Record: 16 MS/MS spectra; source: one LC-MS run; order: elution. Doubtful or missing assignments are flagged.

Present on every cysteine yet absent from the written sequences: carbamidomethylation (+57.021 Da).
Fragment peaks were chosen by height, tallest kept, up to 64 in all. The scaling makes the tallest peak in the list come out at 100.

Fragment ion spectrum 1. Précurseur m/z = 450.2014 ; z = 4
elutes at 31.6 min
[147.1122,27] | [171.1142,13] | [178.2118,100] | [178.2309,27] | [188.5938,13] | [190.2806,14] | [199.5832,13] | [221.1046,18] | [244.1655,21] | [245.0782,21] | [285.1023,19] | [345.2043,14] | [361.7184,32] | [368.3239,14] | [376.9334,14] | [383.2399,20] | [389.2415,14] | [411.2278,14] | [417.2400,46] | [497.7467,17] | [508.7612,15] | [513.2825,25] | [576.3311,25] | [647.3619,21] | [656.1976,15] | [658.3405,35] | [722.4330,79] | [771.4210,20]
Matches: {"M(+15.99)HCCDEVQPK(+114.04)HVK": "90%"}
Protein match: DNA replication licensing factor MCM6 (MCM6, Q14566)
Species: Homo sapiens
Order not shown by the fragments: M1-H2, C3-Q8, P9-K10, H11-V12
Peaks accounted for:
- 147.1122: y1
- 221.1046: b2-CH4SO
- 285.1023: b2
- 361.7184: y5^2
- 383.2399: y3
- 417.2400: y6-NH3^2
- 722.4330: y5

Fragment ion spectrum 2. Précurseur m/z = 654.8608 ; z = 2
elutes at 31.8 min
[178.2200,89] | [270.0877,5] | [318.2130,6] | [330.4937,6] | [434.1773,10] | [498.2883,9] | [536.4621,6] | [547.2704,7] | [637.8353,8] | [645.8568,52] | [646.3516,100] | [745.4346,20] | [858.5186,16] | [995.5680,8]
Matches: {"QGQHIK(+114.04)QLSR": "90%"}
Protein match: Insulin-like growth factor 2 mRNA-binding protein 3 (IGF2BP3, O00425)
Species: Homo sapiens
Order not shown by the fragments: Q1-Q3, K6-R10
Peaks accounted for:
- 434.1773: b4-NH3
- 498.2883: y7^2
- 547.2704: b5-NH3
- 645.8568: precursor-H2O^2
- 646.3516: precursor-NH3^2
- 745.4346: y5
- 858.5186: y6
- 995.5680: y7

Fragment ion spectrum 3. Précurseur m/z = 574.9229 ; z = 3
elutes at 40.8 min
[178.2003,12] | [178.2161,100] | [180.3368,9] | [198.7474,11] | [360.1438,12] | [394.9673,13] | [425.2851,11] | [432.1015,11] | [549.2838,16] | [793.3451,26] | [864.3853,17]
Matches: {"MNNEK(+114.04)QAEDCITR": "90%"}
Protein match: Glutathione S-transferase LANCL1 (LANCL1, O43813)
Species: Homo sapiens
Order not shown by the fragments: M1-Q6, E8-D9, C10-R13
Peaks accounted for:
- 549.2838: y4
- 793.3451: y6
- 864.3853: y7

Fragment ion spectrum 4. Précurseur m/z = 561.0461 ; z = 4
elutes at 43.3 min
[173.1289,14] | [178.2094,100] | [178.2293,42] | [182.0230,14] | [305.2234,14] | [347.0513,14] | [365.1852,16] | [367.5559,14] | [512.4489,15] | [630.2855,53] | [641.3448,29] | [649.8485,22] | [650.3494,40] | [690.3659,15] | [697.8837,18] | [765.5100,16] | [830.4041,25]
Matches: {"K(+114.04)GTKHLSPYATLTVGDSSHK": "35%", "KGTK(+114.04)HLSPYATLTVGDSSHK": "25%"}
Same sequence; the site is what is uncertain.
Peaks accounted for (first sequence):
- 365.1852: y7^2
- 630.2855: y6
- 641.3448: b11-NH3^2
- 649.8485: b11^2
- 697.8837: b12-NH3^2
- 830.4041: y8

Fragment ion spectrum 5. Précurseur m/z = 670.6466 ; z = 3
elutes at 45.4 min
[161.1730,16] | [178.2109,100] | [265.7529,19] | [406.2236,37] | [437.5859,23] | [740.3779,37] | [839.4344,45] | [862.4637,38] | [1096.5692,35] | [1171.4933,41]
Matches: {"K(+114.04)RPDEVPDDDEPAGPMK": "60%"}
Peaks accounted for:
- 740.3779: b5
- 839.4344: b6
- 1171.4933: y11

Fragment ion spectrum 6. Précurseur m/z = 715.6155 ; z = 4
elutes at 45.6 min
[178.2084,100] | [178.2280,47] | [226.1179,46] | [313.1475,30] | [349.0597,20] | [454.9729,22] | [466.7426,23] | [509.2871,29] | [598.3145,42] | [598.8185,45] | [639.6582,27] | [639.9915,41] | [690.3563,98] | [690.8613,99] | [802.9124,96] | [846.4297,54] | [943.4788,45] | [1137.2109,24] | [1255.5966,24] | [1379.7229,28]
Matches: {"AVK(+114.04)DTLSNPQSPQPSPYNSPKPQHK": "90%"}
Protein match: E3 ubiquitin-protein ligase NEDD4-like (NEDD4L, Q96PU5)
Species: Homo sapiens
Order not shown by the fragments: A1-N8, P9-Q10, P12-Q13, P14-S15, P16-K21, P22-K25
Peaks accounted for:
- 226.1179: int PQ
- 509.2871: y4
- 598.3145: y10^2
- 598.8185: y10^2 isotope
- 639.6582: y17^3
- 639.9915: y17^3 isotope
- 690.3563: y12^2
- 690.8613: y12^2 isotope
- 802.9124: y14^2
- 846.4297: y15^2
- 943.4788: b8

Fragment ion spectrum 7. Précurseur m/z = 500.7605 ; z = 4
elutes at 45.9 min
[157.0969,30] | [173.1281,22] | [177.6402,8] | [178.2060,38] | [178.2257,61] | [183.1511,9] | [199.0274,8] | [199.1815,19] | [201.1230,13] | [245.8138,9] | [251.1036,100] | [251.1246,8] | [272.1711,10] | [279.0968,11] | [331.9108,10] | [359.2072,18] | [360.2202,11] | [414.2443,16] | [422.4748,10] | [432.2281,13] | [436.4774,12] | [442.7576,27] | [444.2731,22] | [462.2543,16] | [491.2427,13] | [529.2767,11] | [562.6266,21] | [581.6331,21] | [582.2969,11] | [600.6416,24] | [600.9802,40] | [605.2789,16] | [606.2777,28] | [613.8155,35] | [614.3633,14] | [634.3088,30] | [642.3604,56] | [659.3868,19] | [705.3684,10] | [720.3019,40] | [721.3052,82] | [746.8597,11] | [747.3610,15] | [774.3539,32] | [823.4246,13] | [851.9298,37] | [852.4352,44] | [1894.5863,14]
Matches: {"ISPPIK(+114.04)EEETKGDSVEK": "85%", "ISPPIKEEETK(+114.04)GDSVEK": "5%"}
Same sequence; the site is what is uncertain.
Protein match: Zinc finger CCCH domain-containing protein 14 (ZC3H14, Q6PJT7)
Species: Homo sapiens
Order not shown by the fragments: I1-S2, P4-I5, K6-E9, T10-K11, G12-D13, S14-K17
Peaks accounted for (first sequence):
- 173.1281: a2
- 201.1230: b2
- 432.2281: y8^2
- 462.2543: y4
- 600.6416: y15^3
- 600.9802: y15^3 isotope
- 634.3088: y6
- 746.8597: y12^2
- 747.3610: y12^2 isotope
- 851.9298: y14^2
- 852.4352: y14^2 isotope

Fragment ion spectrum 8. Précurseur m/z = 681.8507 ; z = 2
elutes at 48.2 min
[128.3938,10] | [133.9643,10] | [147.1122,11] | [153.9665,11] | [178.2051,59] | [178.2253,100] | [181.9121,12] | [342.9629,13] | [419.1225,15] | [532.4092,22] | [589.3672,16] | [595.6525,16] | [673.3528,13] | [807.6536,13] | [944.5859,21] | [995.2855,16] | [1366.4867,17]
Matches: {"CEELLEK(+114.04)TVK": "90%"}
Protein match: Core histone macro-H2A.1 (MACROH2A1, O75367)
Species: Homo sapiens
Order not shown by the fragments: C1-E3, L4-E6, K7-V9
Peaks accounted for:
- 147.1122: y1
- 419.1225: b3
- 589.3672: y4
- 944.5859: y7

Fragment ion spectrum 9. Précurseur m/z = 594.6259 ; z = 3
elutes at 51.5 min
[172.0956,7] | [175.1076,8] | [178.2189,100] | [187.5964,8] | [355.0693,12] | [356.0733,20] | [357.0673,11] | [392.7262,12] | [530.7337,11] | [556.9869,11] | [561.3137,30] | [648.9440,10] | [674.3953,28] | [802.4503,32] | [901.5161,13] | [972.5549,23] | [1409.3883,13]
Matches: {"TTCSCSLAVQLSK(+114.04)GR": "90%"}
Protein match: ATPase GET3 (GET3, O43681)
Species: Homo sapiens
Order not shown by the fragments: T1-L7, S12-R15
Peaks accounted for:
- 175.1076: a2
- 392.7262: y6-H2O^2
- 561.3137: y4
- 674.3953: y5
- 802.4503: y6
- 901.5161: y7
- 972.5549: y8

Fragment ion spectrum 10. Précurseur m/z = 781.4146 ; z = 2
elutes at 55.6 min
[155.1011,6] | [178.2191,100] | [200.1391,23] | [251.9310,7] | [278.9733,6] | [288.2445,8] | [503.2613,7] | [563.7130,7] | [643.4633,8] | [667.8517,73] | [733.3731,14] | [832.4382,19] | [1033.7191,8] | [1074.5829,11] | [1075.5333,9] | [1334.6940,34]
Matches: {"NLPYK(+114.04)VTQDELK": "90%"}
Protein match: Nucleolin (NCL, P19338)
Species: Homo sapiens
Order not shown by the fragments: N1-L2, P3-Y4, T7-K12
Peaks accounted for:
- 200.1391: a2
- 503.2613: int PYK(+114.04)
- 667.8517: y10^2
- 733.3731: y6
- 832.4382: y7
- 1074.5829: y8
- 1334.6940: y10

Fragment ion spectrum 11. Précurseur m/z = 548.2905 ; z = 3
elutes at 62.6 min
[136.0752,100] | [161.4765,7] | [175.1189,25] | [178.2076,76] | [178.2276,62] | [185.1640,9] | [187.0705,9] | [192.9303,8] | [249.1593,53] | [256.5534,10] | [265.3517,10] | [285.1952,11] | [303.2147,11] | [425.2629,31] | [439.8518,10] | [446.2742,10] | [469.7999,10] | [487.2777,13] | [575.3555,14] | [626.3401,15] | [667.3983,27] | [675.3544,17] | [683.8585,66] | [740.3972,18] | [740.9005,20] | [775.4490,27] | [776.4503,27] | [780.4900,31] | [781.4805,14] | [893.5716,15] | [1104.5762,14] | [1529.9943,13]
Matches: {"YLDNDELLK(+114.04)HLR": "99%"}
Protein match: E3 ubiquitin-protein ligase ZNF598 (ZNF598, Q86UK7)
Species: Homo sapiens
Order not shown by the fragments: N4-E6, H10-L11
Peaks accounted for:
- 136.0752: imm Y
- 175.1189: y1
- 249.1593: a2
- 425.2629: y3
- 626.3401: y9^2
- 667.3983: y4
- 675.3544: y10-NH3^2
- 683.8585: y10^2
- 740.3972: y11^2
- 740.9005: y11^2 isotope
- 780.4900: y5
- 893.5716: y6

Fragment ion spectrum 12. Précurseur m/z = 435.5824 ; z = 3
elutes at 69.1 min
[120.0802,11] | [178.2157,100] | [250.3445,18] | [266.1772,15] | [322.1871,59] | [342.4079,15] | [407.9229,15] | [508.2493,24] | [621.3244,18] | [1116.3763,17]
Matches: {"K(+114.04)LQLSLADFR": "90%"}
Protein match: Pescadillo homolog (PES1, O00541)
Species: Homo sapiens
Order not shown by the fragments: K1-S5, A7-D8, F9-R10
Peaks accounted for:
- 120.0802: imm F
- 322.1871: y2
- 508.2493: y4
- 621.3244: y5

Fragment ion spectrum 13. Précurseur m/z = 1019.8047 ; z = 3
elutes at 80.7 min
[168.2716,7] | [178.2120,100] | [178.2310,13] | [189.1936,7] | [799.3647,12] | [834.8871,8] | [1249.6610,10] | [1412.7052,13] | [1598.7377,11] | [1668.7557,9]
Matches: {"AEDNADTLALVFEAPNQEK(+114.04)VSDYEM(+15.99)K": "40%", "AEDNADTLALVFEAPNQEKVSDYEM(+15.99)K(+114.04)": "20%"}
Same sequence; the site is what is uncertain.
Peaks accounted for (first sequence):
- 799.3647: y12^2
- 834.8871: y13^2
- 1668.7557: y13

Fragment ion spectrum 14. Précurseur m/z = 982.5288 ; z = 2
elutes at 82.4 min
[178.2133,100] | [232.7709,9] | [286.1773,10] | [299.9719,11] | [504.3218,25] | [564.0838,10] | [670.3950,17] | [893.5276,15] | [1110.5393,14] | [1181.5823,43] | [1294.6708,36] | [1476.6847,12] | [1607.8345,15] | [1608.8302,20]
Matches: {"TALAAK(+114.04)IAEESNFPFIK": "90%"}
Protein match: Vesicle-fusing ATPase (NSF, P46459)
Species: Homo sapiens
Order not shown by the fragments: T1-L3, A5-K6, E9-F13, P14-K17
Peaks accounted for:
- 286.1773: b3
- 504.3218: y4
- 670.3950: b6
- 1110.5393: y9
- 1181.5823: y10
- 1294.6708: y11
- 1607.8345: y13
- 1608.8302: y13 isotope

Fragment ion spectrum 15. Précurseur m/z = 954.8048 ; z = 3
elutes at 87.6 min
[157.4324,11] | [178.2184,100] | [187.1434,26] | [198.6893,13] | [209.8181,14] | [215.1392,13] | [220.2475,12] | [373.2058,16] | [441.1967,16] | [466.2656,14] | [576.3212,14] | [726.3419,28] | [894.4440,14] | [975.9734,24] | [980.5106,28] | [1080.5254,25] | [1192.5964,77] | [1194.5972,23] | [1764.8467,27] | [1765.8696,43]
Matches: {"TLGTPDEVVWPGVTSMPDYK(+114.04)PSFPK": "70%", "TLGTPDEVVWPGVTSMPDYKPSFPK(+114.04)": "15%"}
Same sequence; the site is what is uncertain.
Protein match: Cyclin-dependent kinase 2 (CDK2, P24941)
Species: Homo sapiens
Peaks accounted for (first sequence):
- 187.1434: a2
- 215.1392: b2
- 373.2058: b4
- 441.1967: int PDEV
- 726.3419: int PDEVVW
- 894.4440: b9-H2O
- 975.9734: y16^2
- 980.5106: y7
- 1080.5254: b10-H2O
- 1192.5964: y9
- 1764.8467: y15

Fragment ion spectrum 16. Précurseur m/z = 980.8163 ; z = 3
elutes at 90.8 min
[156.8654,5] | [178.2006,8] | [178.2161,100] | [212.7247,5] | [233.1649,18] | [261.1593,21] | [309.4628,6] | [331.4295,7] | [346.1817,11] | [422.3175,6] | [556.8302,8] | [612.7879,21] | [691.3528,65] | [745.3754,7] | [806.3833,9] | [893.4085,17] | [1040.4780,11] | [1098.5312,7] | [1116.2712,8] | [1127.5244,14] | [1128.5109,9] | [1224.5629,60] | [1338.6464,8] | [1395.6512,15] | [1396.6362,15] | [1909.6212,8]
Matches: {"FIIDNTK(+114.04)GQMLGLGNPSFSDPFTGGGR": "90%"}
Protein match: Phospholipase A-2-activating protein (PLAA, Q9Y263)
Species: Homo sapiens
Order not shown by the fragments: F1-I2, I3-L13, G14-N15, P21-T23, G24-R27
Peaks accounted for:
- 233.1649: a2
- 261.1593: b2
- 346.1817: y4
- 612.7879: y12^2
- 691.3528: y7
- 806.3833: y8
- 893.4085: y9
- 1040.4780: y10
- 1127.5244: y11
- 1224.5629: y12
- 1395.6512: y14

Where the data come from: The sample originates from Homo sapiens. Conditions of this sample: strain: HEK293T; material: cells; genotype: mysterin RING finger and ATPase mutant (H4014N/K2426A/K2775A) overexpression; extract: K-ε-GG ubiquitin remnant peptide enrichment. Protein cleavage by trypsin. Instrument: Orbitrap Fusion Lumos (fragmentation by HCD).